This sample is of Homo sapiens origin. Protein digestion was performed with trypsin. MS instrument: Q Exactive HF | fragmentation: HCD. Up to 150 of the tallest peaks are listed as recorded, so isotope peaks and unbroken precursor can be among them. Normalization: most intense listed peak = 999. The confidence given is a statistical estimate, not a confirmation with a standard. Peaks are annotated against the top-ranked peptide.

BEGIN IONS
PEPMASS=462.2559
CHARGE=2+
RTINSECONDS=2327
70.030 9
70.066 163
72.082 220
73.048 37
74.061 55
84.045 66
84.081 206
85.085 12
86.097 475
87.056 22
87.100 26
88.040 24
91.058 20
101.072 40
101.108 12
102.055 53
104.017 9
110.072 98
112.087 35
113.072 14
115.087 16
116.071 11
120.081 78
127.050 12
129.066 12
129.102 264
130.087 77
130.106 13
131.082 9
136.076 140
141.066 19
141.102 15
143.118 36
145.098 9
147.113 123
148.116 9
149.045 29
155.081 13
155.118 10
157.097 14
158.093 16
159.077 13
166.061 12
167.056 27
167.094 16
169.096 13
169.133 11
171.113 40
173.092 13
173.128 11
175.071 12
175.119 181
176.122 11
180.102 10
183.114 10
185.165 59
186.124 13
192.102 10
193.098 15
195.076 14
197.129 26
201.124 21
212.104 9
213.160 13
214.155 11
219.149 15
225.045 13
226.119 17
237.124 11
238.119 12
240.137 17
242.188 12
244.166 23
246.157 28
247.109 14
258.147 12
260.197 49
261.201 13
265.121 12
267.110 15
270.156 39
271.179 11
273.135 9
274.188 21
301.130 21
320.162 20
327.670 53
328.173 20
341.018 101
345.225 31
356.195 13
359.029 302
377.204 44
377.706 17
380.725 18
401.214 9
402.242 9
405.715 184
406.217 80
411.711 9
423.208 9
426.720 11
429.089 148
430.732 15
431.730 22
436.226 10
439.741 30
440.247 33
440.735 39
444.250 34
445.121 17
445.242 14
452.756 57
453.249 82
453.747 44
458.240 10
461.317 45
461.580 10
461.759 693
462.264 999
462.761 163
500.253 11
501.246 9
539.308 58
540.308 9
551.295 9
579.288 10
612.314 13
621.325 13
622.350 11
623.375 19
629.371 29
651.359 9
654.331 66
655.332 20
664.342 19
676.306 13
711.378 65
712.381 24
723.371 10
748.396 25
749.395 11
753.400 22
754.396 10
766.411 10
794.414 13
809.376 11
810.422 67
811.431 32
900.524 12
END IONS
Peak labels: 175.119 y1, 246.157 y2, 345.225 y3, 539.308 y4, 270.156 y4^2+, 654.331 y5, 327.670 y5^2+, 753.400 y6, 377.204 y6^2+, 810.422 y7, 405.715 y7^2+, 171.113 b2, 579.288 b5, 158.093 y1-17, 143.118 a2, 242.188 a3, 551.295 a5, 453.249 p-18^2+, 72.082 V immonium, 86.097 L/I immonium, 88.040 D immonium, 110.072 H immonium, 112.087 R-17 immonium, 87.100 L/I immonium 13C, 176.122 y1 13C, 328.173 y5^2+ 13C, 377.706 y6^2+ 13C, 406.217 y7^2+ 13C, 453.747 p-18^2+ 13C, 540.308 y4 13C, 655.332 y5 13C, 811.431 y7 13C
Candidate: IGVDH[+57.0215]VAR - fairly high
Calculated mass: 922.4985 Da
Precursor mass error: -1.3 ppm
Cleavages seen: 7 of 7
Species: Homo sapiens
Measured neutral mass: 922.497 Da
Order not fixed by the main ion series: none